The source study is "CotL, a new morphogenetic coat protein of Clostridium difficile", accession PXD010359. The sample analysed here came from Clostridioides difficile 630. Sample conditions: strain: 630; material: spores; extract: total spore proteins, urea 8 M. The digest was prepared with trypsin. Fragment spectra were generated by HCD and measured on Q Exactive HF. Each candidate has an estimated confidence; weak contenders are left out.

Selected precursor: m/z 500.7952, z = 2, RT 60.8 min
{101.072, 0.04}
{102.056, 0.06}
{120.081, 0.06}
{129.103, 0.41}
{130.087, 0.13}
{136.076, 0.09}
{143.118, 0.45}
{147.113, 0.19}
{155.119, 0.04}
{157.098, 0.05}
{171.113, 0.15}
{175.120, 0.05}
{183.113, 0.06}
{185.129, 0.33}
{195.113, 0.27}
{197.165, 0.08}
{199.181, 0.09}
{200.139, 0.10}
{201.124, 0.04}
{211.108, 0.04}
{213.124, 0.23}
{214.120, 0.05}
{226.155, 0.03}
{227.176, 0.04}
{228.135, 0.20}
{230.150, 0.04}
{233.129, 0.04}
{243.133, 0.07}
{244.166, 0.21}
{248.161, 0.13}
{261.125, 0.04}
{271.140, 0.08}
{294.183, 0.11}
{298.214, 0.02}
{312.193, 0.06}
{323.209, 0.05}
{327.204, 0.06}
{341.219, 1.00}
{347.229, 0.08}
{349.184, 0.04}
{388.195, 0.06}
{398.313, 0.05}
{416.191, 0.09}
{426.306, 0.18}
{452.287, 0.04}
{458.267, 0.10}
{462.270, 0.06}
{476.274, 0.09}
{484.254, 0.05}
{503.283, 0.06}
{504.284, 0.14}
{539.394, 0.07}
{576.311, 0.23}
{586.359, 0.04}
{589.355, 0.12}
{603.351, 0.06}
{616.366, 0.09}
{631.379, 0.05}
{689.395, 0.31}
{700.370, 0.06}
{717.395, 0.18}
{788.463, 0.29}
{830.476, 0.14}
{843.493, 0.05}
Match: GLLNVYPPK
ID confidence: 99%
Could also be: none
Mods: none
Chemical formula: C48H77N11O12
Calculated mass: 999.5753 Da
Mass error: +0.5 ppm
Protein: Protein-ADP-ribose hydrolase (CD630_08650, Q18A61)
Organism: Clostridioides difficile
Neutral mass: 999.576 Da
Order taken from the database: G1-L2
Labelled peaks:
* 129.103 = y1-H2O
* 130.087 = y1-NH3
* 136.076 = immonium Y
* 143.118 = a2
* 147.113 = y1
* 171.113 = b2
* 226.155 = y2-H2O
* 244.166 = y2
* 323.209 = y3-H2O
* 327.204 = int LNV
* 341.219 = y3
* 504.284 = y4
* 603.351 = y5
* 700.370 = y6-NH3
* 717.395 = y6
* 830.476 = y7
Apparently also in the isolation window: KLAILNQELEVTK (3+, m/z 500.30): y2 248.161, y3 347.229, b4 426.306, y4 476.274, b5 539.394, y5 589.355